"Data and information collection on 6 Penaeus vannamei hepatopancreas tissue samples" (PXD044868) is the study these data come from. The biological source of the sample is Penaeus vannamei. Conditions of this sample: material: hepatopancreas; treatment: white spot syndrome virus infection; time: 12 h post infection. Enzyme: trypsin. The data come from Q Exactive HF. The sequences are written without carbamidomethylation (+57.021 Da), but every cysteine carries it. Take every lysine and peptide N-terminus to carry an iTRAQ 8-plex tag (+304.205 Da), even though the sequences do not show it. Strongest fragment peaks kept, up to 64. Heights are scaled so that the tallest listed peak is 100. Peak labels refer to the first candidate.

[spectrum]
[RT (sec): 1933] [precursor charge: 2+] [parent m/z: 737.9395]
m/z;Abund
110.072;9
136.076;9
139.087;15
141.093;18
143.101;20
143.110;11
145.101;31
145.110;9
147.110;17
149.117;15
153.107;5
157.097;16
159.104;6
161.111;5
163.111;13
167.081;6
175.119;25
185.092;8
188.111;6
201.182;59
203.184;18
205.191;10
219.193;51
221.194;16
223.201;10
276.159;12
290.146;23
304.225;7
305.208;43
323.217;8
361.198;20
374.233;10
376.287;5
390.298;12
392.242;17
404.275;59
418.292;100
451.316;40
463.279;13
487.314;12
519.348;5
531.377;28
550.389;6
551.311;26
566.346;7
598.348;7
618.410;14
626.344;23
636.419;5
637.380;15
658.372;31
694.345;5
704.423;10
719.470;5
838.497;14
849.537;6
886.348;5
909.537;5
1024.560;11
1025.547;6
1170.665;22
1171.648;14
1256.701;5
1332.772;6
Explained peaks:
m/z 451.316: y1
m/z 626.344: b3
m/z 392.242: b1
m/z 637.380: y3
m/z 838.497: b5
m/z 463.279: b2
m/z 1024.560: b7
m/z 136.076: immonium Y
m/z 598.348: a3
m/z 566.346: y2
m/z 849.537: y5
m/z 909.537: b6
Plausible peptides:
1. SAYLVADK [firm]
Modified residues: only the fixed ones
Precursor mass error: -0.5 ppm
Matched intensity: 15%
Backbone bonds with an ion: 6 of 7
Measured neutral mass: 1473.864 Da
Order not shown by the fragments: L4-V5